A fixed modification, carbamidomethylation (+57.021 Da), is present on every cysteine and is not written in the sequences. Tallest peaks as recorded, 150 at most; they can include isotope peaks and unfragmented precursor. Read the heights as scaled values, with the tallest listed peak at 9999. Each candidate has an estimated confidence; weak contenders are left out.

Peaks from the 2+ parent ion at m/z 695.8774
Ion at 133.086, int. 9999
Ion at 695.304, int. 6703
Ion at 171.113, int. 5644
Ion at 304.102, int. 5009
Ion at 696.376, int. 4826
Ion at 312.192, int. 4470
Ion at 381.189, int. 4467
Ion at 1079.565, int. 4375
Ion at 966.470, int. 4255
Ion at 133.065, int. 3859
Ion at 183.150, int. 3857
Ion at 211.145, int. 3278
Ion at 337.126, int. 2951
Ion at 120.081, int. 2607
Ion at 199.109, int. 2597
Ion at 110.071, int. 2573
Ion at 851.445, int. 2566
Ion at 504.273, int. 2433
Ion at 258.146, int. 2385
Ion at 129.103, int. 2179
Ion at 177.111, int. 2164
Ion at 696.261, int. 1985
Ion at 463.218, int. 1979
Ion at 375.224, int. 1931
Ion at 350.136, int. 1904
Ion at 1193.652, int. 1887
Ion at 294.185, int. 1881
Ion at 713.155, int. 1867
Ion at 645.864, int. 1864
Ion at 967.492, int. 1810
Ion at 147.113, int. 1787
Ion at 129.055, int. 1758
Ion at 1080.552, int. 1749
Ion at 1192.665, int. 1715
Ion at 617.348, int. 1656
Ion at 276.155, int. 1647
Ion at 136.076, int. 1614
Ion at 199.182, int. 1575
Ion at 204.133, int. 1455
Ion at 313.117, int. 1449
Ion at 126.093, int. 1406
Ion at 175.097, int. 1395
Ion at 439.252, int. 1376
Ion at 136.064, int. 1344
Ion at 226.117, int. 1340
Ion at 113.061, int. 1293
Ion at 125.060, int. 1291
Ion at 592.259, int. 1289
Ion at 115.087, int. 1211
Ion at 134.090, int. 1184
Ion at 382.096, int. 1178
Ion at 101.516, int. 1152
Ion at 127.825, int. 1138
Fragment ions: 147.113: y1 | 276.155: y2 | 375.224: y3 | 504.273: y4 | 617.348: y5 | 851.445: y7 | 966.470: y8 | 1079.565: y9 | 1192.665: y10 | 199.109: b2 | 312.192: b3 | 129.103: y1-H2O | 258.146: y2-H2O | 294.185: b3-H2O | 171.113: a2 | 350.136: internal DYA | 439.252: internal PLLD | 463.218: internal LDYA | 136.076: Imm-Y
Likeliest peptide: TPLLDYALEVEK
Estimated probability: 99%
Modifications: none | Chemical formula: C64H103N13O21 | Mass error: +0.8 ppm | Intensity explained: 36% | Bonds covered: 9 of 11 | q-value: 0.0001 | Organism: Homo sapiens | Precursor neutral mass: 1389.740 Da | Order taken from the database: T1-P2, Y6-A7

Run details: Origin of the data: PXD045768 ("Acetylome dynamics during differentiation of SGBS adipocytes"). The sample under study is from Homo sapiens. Conditions of this sample: strain: SGBS; material: differentiating adipocytes (cells); treatment: adipogenic differentiation; extract: acetyl-lysine immunoaffinity enriched peptides. Digestion was done with trypsin. Instrument | Q Exactive HF.